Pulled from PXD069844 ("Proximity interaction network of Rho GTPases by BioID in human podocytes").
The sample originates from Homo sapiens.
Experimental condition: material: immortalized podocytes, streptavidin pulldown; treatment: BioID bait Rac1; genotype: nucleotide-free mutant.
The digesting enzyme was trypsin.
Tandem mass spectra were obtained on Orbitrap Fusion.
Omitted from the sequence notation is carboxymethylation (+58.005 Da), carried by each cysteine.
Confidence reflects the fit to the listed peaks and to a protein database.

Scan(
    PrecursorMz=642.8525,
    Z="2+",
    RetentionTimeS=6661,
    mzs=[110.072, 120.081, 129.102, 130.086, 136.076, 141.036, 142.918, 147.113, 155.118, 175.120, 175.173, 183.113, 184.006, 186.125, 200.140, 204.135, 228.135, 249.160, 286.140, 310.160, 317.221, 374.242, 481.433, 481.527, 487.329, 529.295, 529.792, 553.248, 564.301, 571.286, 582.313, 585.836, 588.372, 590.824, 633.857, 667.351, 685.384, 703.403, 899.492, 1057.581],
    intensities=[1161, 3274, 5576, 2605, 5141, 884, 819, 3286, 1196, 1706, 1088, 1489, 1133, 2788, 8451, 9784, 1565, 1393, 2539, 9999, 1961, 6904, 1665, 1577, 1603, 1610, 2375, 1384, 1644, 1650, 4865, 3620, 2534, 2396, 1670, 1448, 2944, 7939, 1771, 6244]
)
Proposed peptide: NLK[Biotin]DTLGIGK - medium, 65% / NLK[Biotin]DTLGLGK - very low, 25%
Mass alone cannot separate the I and L versions.
Annotated peaks (top candidate):
m/z 129.102: y1-H2O
m/z 130.086: y1-NH3
m/z 147.113: y1
m/z 186.125: y2-H2O
m/z 200.140: a2
m/z 204.135: y2
m/z 228.135: b2
m/z 317.221: y3
m/z 374.242: y4
m/z 487.329: y5
m/z 529.295: y8^2
m/z 564.301: b3-H2O
m/z 582.313: b3
m/z 585.836: y9^2
m/z 588.372: y6
m/z 633.857: precursor-H2O^2
m/z 685.384: y7-H2O
m/z 703.403: y7
m/z 1057.581: y8